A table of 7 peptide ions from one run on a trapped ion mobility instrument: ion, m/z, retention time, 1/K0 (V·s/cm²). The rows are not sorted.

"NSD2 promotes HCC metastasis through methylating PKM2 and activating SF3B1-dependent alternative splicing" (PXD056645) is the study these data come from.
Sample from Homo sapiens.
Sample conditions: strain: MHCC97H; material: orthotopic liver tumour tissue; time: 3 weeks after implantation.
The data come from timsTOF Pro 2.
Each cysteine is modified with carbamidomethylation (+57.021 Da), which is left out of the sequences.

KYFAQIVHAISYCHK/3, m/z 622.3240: 29.6 min, 1/K0 0.904
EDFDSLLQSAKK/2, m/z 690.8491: 35.6 min, 1/K0 0.975
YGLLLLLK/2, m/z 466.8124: 54.7 min, 1/K0 0.834
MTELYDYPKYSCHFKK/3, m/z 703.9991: 25.0 min, 1/K0 0.957
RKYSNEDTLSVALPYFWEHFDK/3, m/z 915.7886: 51.6 min, 1/K0 1.132
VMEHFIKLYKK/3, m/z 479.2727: 23.0 min, 1/K0 0.768
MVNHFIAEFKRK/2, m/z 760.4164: 23.6 min, 1/K0 1.059